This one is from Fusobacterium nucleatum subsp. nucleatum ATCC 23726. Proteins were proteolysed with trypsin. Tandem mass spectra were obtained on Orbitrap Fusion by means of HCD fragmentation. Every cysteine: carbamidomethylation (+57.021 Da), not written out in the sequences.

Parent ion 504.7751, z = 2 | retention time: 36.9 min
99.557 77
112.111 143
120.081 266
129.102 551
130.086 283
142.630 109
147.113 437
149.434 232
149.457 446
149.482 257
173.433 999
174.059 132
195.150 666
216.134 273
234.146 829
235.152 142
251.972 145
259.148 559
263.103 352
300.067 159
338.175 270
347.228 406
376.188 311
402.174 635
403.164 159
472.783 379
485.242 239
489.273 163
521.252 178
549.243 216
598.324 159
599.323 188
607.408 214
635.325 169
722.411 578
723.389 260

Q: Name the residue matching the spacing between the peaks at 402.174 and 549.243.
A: Observed difference: 147.069. Matching residue: phenylalanine (F). Residue mass: 147.068.

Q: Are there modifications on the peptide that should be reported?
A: Yes, namely acetylation on the N-terminus.

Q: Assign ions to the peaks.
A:
120.081	imm. F
129.102	y1-H2O
130.086	y1-NH3
147.113	y1
174.059	b1
216.134	y2-H2O
234.146	y2
259.148	a2
347.228	y3
376.188	int LDF
402.174	b3
489.273	int LDFI
549.243	b4
722.411	y6

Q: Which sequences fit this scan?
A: [Acetyl]-MLDFILSK
Reliability: 90%

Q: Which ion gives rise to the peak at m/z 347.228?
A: The signal at m/z 347.228 corresponds to y3, namely the last 3 residues (LSK), charge 1+.